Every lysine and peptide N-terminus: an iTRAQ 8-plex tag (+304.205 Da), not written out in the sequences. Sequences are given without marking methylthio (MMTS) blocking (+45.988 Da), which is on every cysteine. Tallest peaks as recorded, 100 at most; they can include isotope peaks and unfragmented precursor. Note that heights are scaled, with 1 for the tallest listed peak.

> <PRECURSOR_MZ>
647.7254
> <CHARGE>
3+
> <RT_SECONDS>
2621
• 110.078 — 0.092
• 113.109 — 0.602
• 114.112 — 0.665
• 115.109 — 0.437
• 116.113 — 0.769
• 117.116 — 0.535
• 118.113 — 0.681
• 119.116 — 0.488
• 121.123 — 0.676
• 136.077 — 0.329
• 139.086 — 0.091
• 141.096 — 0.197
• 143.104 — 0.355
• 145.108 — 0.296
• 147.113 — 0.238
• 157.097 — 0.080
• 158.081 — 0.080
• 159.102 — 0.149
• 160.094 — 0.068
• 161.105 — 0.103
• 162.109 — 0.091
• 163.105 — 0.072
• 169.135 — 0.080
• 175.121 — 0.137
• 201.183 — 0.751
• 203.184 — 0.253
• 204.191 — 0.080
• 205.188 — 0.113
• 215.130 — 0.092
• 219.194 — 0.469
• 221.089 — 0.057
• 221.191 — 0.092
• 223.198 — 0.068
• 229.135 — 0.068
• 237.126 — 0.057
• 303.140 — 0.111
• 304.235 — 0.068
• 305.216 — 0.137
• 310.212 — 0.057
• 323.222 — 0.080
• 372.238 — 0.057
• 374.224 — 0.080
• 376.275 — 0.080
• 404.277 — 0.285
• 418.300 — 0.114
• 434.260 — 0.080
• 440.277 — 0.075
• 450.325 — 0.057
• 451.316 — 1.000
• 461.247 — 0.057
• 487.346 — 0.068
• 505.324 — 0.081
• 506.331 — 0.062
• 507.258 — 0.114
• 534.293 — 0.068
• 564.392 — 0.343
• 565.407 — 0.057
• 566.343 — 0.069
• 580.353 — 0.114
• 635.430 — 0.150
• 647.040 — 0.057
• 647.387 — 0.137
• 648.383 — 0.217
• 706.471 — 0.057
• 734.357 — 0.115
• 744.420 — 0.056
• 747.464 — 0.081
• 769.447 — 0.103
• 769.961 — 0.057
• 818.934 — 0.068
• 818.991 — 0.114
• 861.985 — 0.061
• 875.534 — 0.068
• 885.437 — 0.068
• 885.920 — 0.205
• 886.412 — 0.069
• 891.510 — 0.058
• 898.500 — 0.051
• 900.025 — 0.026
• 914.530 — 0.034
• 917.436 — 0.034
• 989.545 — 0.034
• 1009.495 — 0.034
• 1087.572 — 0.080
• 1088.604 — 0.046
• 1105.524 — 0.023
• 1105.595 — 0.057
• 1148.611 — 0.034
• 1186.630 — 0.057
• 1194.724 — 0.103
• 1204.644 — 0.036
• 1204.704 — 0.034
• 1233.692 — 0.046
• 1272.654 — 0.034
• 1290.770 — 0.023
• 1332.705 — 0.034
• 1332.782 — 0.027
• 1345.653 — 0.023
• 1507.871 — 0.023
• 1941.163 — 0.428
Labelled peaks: y1 = 451.316, tag reporter = 116.113, tag reporter = 118.113, tag reporter = 114.112, tag reporter = 113.109, tag reporter = 117.116, tag reporter = 119.116, tag reporter = 115.109, precursor = 1941.163, Imm-Y = 136.077, b1 = 404.277, y10²⁺ = 769.447, y7 = 1194.724, b2 = 505.324, b4 = 747.464, y2 = 566.343, y5 = 875.534, int. PVI = 310.212
Peptide matches:
1. VTLEYRPVIDK: very high, 99%
Modified residues: only the fixed ones; Formula: C75[13C]14H149N21[15N]2O24; Precursor mass error: -0.6 ppm; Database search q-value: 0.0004; Residues the ladder does not order: L3-E4, Y5-R6, P7-I9

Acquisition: The analysed material came from Homo sapiens. Proteins were proteolysed with trypsin. Instrument used: TripleTOF 5600.